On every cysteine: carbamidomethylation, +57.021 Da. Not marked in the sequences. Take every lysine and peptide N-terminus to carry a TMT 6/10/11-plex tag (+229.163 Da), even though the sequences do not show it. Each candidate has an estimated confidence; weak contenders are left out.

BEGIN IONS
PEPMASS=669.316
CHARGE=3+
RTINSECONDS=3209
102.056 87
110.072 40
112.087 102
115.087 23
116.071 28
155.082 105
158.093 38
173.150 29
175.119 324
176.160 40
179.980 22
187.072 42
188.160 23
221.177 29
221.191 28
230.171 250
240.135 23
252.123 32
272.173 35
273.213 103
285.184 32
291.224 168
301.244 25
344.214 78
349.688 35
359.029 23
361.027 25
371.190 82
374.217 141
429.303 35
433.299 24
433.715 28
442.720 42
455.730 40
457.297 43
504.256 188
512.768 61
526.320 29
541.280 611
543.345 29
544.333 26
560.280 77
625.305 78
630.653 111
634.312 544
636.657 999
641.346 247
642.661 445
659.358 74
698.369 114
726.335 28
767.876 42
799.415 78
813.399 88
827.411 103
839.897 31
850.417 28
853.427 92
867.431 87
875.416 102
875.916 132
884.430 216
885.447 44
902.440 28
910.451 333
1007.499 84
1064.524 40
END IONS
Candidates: {"GGLS[Phospho]DGEGPPGGRGEAQR": "99%"}
Modifications: phosphorylation on S4
Formula: C75[13C]4H130N26[15N]O32P
Theoretical neutral mass: 2004.9217 Da
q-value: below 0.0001
From protein: Synaptic vesicle glycoprotein 2A (Sv2a, Q9JIS5)
Location: 124-141
Taxon: Mus musculus
Precursor neutral mass: 2004.926 Da
Order not fixed by the main ion series: G1-G2, S4-D5, G6-E7, P9-R13, G14-E15, A16-Q17
Fragment annotation: E immonium = 102.056, R-17 immonium = 112.087, int. GP = 155.082, y1-17 = 158.093, y1 = 175.119, int. GE = 187.072, cleaved tag = 230.171, b2 = 344.214, y6-18^2 = 349.688, y3 = 374.217, a3 = 429.303, y9-17^2 = 455.730, b3 = 457.297, y10-17^2 = 504.256, y10^2 = 512.768, b4-98 = 526.320, y11^2 = 541.280, y5 = 560.280, y13-18^2 = 625.305, y13^2 = 634.312, precursor-98^3 = 636.657, b5-98 = 641.346, b6-98 = 698.369, y15-98^2 = 726.335, b15-98^2 = 767.876, y8-17 = 813.399, b7-98 = 827.411, b17-98^2 = 867.431, b8-98 = 884.430, y9-17 = 910.451, y10-17 = 1007.499, y11-17 = 1064.524

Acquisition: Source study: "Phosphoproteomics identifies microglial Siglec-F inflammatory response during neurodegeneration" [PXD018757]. The biological source of the sample is Mus musculus. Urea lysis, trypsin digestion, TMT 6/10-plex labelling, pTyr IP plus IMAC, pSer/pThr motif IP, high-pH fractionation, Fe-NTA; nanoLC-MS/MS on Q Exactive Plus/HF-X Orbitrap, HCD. The sample: method: TMT labelled, phosphopeptide enrichment, LC-MS/MS. The peptides come from proteins digested with trypsin. MS/MS fragmentation: HCD.